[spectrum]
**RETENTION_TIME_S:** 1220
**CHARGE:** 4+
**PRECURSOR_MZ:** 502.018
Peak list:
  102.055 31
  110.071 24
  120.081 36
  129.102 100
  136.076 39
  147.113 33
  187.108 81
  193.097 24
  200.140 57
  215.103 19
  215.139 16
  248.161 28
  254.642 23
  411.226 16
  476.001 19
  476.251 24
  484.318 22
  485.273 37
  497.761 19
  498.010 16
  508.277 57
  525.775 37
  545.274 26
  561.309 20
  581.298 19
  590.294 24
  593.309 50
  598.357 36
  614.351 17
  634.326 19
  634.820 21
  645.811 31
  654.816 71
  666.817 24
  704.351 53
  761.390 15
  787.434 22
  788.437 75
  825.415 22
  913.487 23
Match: NLKEIVEEHYNKPYTK (99%)
PTMs: none
Chemical formula: C91H141N23O28
Calculated monoisotopic mass: 2004.0316 Da
Source protein: Glyceraldehyde-3-phosphate ferredoxin oxidoreductase (MMP0945, Q6LYP3)
Residues: 208-223
Protein's organism: Methanococcus maripaludis
Peak identities: 147.113 -> y1+; 248.161 -> y2+; 411.226 -> y3+; 508.277 -> y4+; 254.642 -> y4++; 913.487 -> y7+; 525.775 -> y8++; 590.294 -> y9++; 654.816 -> y10++; 704.351 -> y11++; 825.415 -> y13++; 593.309 -> y14+++; 485.273 -> b4+; 598.357 -> b5+; 129.102 -> y1-H2O+; 645.811 -> y10-H2O++; 200.140 -> a2+; 497.761 -> precursor-NH3++++; 102.055 -> immonium E; 110.071 -> immonium H; 136.076 -> immonium Y; 498.010 -> precursor-NH3++++ isotope

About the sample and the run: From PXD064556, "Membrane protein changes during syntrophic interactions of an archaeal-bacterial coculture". The study's record names Nitratidesulfovibrio vulgaris str. Hildenborough and Methanococcus maripaludis S2. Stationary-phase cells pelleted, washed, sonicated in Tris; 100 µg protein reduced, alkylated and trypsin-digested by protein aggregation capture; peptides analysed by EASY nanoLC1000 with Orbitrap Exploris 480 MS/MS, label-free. Experimental condition: treatment: monoculture; material: whole cells; medium: CCMA medium, anaerobic, 37 °C; time: stationary phase. The proteins underwent trypsin digestion. For these measurements the instrument was Orbitrap Exploris 480 and fragmentation was done by HCD.